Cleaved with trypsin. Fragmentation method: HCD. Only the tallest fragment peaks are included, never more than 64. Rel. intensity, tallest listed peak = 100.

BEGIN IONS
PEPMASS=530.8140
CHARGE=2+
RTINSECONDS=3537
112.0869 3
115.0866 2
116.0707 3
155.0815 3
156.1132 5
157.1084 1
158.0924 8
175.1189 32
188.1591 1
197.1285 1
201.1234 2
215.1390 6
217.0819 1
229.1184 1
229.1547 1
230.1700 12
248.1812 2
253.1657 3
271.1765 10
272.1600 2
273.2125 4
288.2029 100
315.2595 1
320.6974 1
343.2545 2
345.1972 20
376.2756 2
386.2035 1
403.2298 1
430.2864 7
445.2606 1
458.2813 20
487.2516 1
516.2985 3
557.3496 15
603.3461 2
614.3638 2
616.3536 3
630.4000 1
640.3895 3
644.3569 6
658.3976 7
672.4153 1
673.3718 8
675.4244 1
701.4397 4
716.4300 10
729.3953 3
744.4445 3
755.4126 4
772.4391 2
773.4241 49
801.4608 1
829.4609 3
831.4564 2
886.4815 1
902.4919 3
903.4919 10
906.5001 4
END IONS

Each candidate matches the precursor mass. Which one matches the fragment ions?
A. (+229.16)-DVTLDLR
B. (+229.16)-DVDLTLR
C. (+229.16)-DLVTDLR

Choose C, (+229.16)-DLVTDLR.

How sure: 0.85
Not ruled out: (+229.16)-DIVTDLR (confidence 0.10)
Fragment ions, taking the likeliest candidate: 288.2029 y2, 773.4241 b5, 175.1189 y1, 458.2813 b2, 345.1972 b1, 557.3496 b3, 230.1700 cleaved tag, 716.4300 y6, 271.1765 y2-NH3, 158.0924 y1-NH3, 430.2864 a2, 658.3976 b4, 755.4126 b5-H2O, 112.0869 imm R-NH3, 640.3895 b4-H2O, 201.1234 VT internal, 603.3461 y5, 386.2035 y3-NH3, 229.1184 DL internal, 157.1084 y1-H2O, 630.4000 a4, 403.2298 y3, 487.2516 y4-NH3, 217.0819 TD internal